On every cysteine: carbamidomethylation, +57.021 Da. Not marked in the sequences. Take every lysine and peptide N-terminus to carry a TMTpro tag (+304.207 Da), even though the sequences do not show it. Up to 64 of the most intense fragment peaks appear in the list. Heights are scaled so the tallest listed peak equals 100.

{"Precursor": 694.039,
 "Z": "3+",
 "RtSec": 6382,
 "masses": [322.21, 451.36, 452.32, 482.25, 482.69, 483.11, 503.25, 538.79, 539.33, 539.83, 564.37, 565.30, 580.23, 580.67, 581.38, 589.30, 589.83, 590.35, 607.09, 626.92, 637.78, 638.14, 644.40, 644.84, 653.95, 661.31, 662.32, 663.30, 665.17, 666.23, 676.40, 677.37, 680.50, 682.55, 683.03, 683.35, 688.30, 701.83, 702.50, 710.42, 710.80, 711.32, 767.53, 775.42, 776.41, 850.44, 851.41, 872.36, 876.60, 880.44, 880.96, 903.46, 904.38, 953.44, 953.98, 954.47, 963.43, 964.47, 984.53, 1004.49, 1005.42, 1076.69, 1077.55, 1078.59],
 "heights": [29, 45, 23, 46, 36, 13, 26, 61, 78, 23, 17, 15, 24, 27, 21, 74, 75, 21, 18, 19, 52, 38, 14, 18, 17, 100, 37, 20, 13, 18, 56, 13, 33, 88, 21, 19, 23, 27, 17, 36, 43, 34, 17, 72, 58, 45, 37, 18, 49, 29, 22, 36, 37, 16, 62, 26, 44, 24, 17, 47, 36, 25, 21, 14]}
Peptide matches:
* MDLADLLTQNPELFR 0.99
Mods: only the fixed ones
Molecular formula: C86[13C]7H151N21[15N]2O28S
Bonds covered: 9 of 14
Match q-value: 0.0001
Source protein: Ubiquitin/ISG15-conjugating enzyme E2 L6 (UBE2L6, O14933)
Protein positions: 123-137
Protein's organism: Homo sapiens
Measured neutral mass: 2079.095 Da
Order not shown by the fragments: M1-D5, E12-L13
Peak identities:
322.21,y2+
503.25,y8++
538.79,b7++
564.37,y4+
589.30,b8++
644.40,b9-H2O++ or y5-NH3+
661.31,y5+
662.32,y5+ iso1
688.30,prec-H2O+++
710.80,b10++
775.42,y6+
850.44,b5+
880.44,b13++
903.46,y7+
953.98,b14++
963.43,b6+
964.47,b6+ iso1
1004.49,y8+
1005.42,y8+ iso1
1076.69,b7+
1077.55,b7+ iso1

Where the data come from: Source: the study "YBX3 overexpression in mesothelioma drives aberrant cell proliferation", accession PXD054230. The specimen is from Homo sapiens. Recorded for this sample: material: cultured cells; mixed conditions: mesothelioma patient-derived cell lines 7T, 8T, 13T and healthy primary control cells. The proteins had been digested by trypsin. The mass spectrometer used was Orbitrap Fusion Lumos, with CID as the fragmentation method. MS2 resolution: low (0.5 m/z tolerance).